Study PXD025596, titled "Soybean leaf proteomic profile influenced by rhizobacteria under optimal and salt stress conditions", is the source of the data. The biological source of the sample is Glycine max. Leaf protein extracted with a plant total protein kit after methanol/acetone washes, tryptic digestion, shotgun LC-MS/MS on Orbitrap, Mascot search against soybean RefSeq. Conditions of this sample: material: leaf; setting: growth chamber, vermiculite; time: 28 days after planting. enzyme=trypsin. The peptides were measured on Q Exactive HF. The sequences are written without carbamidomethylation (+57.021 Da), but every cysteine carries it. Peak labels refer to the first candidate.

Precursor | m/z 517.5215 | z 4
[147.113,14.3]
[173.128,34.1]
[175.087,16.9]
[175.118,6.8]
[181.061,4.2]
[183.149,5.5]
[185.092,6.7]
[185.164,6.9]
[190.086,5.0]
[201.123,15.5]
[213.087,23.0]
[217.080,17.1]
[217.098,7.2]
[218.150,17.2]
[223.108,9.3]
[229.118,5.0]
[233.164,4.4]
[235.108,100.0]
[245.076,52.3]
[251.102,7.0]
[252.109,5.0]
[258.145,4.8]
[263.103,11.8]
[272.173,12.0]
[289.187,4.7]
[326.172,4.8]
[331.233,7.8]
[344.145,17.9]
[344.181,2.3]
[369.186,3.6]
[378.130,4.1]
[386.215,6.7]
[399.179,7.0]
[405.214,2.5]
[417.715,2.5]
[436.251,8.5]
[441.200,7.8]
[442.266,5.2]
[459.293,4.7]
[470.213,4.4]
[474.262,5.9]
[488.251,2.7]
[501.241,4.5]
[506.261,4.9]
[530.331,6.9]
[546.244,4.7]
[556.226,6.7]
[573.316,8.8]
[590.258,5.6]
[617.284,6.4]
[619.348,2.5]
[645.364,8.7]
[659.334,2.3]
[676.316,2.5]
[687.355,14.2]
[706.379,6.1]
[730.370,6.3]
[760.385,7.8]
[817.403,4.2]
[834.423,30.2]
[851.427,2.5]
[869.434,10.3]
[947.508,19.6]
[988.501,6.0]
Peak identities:
- 147.113: y1 +K
- 218.150: y2 +A
- 331.233: y3 +L
- 459.293: y4 +Q
- 530.331: y5 +A
- 645.364: y6 +D
- 760.385: y7 +D
- 988.501: y9 +DL
- 405.214: b3 +KFE
- 506.261: b4 +T
- 619.348: b5 +L
- 706.379: b6 +S
- 869.434: b7 +Y
- 201.123: y2-NH3
- 442.266: y4-NH3
- 488.251: b4-H2O
- 851.427: b7-H2O
Putative peptide: KFETLSYLPDLDDAQLAK (firm, 99%)
Formula: C94H147N21O31; Theoretical neutral mass: 2066.0572 Da; Precursor error: -0.1 ppm; Cleavages seen: 13 of 17; Observed mass: 2066.057 Da; Order not shown by the fragments: K1-E3, L8-P9, D10-L11
Probable co-eluting peptide: DFDEVLFNHFAAK (3+, m/z 518.25): b2 263.103, y3 289.187, b3 378.130, y5 573.316, y6 687.355, y7 834.423, y8 947.508